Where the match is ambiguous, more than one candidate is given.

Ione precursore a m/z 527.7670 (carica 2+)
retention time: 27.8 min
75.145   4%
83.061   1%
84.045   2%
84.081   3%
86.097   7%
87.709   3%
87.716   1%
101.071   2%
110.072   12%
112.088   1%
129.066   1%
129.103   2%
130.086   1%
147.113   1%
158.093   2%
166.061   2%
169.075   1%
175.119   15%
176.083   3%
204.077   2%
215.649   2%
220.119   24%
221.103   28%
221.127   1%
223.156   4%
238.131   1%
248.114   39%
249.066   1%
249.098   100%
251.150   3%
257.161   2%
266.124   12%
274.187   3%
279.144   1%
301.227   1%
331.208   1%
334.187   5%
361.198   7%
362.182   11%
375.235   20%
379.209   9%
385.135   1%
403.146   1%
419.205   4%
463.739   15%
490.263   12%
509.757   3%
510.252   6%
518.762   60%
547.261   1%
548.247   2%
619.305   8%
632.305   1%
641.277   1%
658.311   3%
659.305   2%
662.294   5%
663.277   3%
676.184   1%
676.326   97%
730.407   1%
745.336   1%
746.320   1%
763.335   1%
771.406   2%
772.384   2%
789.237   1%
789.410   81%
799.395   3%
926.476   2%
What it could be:
1) QHIGEDTVR (confidence 0.99)
Molecular formula: C43H71N15O16
Error: -0.8 ppm
Share of listed intensity explained: 83%
Cleavages seen: 8 of 8
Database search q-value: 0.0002
Protein match: ATP synthase subunit beta (atpD, D8DW44)
Species: Segatella baroniae
Ions assigned:
imm. E-H2O 84.045
imm. L/I 86.097
a_1 101.071
imm. H 110.072
imm. R-NH3 112.088
y_1-NH3 158.093
y_1 175.119
int HI-CO 223.156
a_2 238.131
b_2-H2O 248.114
b_2-NH3 249.098
int HI 251.150
y_2-NH3 257.161
b_2 266.124
y_2 274.187
b_3-H2O 361.198
b_3-NH3 362.182
y_3 375.235
b_3 379.209
int GEDT 403.146
b_4-NH3 419.205
y_8^2+ 463.739
y_4 490.263
parent-H2O^2+ 518.762
b_5-H2O 547.261
b_5-NH3 548.247
y_5 619.305
y_6-H2O 658.311
y_6-NH3 659.305
b_6-H2O 662.294
b_6-NH3 663.277
y_6 676.326
b_7-H2O 763.335
y_7-H2O 771.406
y_7-NH3 772.384
y_7 789.410
y_8 926.476

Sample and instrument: The sample originates from Segatella baroniae B14. Sample conditions: strain: B14; material: cells; medium: M2-B. Peptides were generated by digestion with trypsin. The fragmentation method was HCD, and the measurements were made on Q Exactive HF.